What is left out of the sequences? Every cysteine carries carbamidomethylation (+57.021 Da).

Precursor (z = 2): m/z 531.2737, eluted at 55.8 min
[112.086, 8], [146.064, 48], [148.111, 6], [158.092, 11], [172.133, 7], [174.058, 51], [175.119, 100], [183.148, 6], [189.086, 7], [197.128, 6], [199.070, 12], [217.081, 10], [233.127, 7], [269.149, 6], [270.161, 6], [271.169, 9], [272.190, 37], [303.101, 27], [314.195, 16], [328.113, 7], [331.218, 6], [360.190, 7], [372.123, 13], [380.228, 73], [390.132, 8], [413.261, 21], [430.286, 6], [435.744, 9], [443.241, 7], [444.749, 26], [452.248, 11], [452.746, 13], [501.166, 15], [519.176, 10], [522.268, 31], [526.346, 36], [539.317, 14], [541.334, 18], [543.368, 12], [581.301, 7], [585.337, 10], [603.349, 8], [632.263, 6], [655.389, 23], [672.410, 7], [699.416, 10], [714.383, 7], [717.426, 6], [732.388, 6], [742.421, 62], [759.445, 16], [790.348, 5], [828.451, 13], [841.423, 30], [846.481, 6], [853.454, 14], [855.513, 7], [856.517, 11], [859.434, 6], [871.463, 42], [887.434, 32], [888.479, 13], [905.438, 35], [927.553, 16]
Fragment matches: immonium R-NH3 at 112.086, a1 at 146.064, y1-NH3 at 158.092, b1 at 174.058, y1 at 175.119, int(ES-CO) at 189.086, int(ES-H2O) at 199.070, int(ES) at 217.081, y4²⁺ at 272.190, b2 at 303.101, y2-NH3 at 314.195, y2 at 331.218, b3-H2O at 372.123, y6²⁺ at 380.228, b3 at 390.132, y3-NH3 at 413.261, y3 at 430.286, y7-H2O²⁺ at 435.744, y7²⁺ at 444.749, b4-H2O at 501.166, b4 at 519.176, parent-H2O²⁺ at 522.268, y4-NH3 at 526.346, y4 at 543.368, b5 at 632.263, y5-NH3 at 655.389, y5 at 672.410, y6-NH3 at 742.421, y6 at 759.445, a7 at 859.434, y7-NH3 at 871.463, b7 at 887.434, y7 at 888.479
Best candidate: (+42.01)-MESELVRR
Posterior probability: 0.99
Modified residues: acetylation on the N-terminus | Monoisotopic mass: 1060.5335 Da | Taxon: Mus musculus | Observed mass: 1060.533 Da

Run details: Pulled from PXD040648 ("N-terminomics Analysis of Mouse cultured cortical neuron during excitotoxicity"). Taxonomy: Mus musculus. Sample details: strain: C57BL/6; material: primary cortical neurons (embryonic, 7 days in vitro); medium: neurobasal medium with B27; extract: N-terminal peptide enrichment (TAILS); fraction: fraction 1. Proteins were proteolysed with trypsin. Instrument used: LTQ Orbitrap. Fragmentation used: HCD.